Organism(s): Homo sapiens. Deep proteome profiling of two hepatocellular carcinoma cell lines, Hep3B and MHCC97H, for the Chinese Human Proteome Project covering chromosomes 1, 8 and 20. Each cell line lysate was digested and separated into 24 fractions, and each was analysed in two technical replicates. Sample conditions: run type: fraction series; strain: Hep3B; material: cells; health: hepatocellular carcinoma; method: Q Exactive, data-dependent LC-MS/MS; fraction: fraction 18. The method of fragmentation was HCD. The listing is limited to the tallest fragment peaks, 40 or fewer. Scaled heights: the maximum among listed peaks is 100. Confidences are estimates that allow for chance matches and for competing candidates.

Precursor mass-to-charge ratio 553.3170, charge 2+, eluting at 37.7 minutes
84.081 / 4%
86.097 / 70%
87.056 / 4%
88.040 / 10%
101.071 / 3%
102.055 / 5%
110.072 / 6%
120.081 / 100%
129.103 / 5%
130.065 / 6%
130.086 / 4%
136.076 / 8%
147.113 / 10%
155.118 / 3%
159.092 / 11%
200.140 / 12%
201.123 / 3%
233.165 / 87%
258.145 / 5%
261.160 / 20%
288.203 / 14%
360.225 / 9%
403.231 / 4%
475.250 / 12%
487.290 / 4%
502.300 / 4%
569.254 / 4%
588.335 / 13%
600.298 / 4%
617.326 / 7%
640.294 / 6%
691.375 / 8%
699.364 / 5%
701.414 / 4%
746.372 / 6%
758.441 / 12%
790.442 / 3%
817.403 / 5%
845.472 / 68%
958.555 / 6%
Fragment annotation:
- 147.113: y1
- 360.225: y3
- 475.250: y4
- 588.335: y5
- 701.414: y6
- 758.441: y7
- 845.472: y8
- 958.555: y9
- 261.160: b2
- 129.103: y1-18
- 130.086: y1-17
- 233.165: a2
- 201.123: internal LS
- 258.145: internal LSG
- 84.081: immonium K-17
- 86.097: immonium L/I
- 87.056: immonium N
- 88.040: immonium D
- 120.081: immonium F
Shortlist:
#1 FLSGLLDNVK: 99%
Modifications: none | Precursor mass error: +1.4 ppm | Intensity explained: 78% | Cleavages seen: 8 of 9 | Taxon: Homo sapiens | Residues the ladder does not order: N8-V9